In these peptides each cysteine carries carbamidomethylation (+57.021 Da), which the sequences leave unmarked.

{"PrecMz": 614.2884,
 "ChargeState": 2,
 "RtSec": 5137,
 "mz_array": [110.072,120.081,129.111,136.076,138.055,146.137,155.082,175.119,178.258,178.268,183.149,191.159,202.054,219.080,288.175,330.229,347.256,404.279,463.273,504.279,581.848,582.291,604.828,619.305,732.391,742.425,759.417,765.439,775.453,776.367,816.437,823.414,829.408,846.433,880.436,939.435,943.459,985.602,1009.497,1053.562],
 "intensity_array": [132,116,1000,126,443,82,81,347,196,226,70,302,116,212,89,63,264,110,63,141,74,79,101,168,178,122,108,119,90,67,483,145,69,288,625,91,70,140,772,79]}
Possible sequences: {"AM[+15.9949]YNLDESIR": 0.99}
Mods: oxidation on M2 | Elemental formula: C51H82N14O19S | Monoisotopic mass: 1226.5601 Da | Matched intensity: 31% | Cleavages seen: 6 of 9 | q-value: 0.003 | Peptide ends: one end was not made by the enzyme | Order taken from the database: A1-M2, E7-I9
Fragment assignments: 136.076 is imm(Y), 155.082 is b2-CH4SO, 175.119 is y1, 219.080 is b2, 504.279 is y4, 582.291 is parent-CH4SO^2, 619.305 is y5, 732.391 is y6, 829.408 is y7-NH3, 846.433 is y7, 1009.497 is y8

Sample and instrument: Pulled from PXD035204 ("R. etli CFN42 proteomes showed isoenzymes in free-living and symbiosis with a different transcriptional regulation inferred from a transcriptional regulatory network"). organism=Rhizobium etli CFN 42. Sample details: strain: CFN42; material: free-living cells; setting: free-living culture; time: 6 h growth; medium: minimal medium with ammonium chloride and succinate. Enzymatic digestion was performed using trypsin. Instrument and fragmentation method: LTQ, HCD.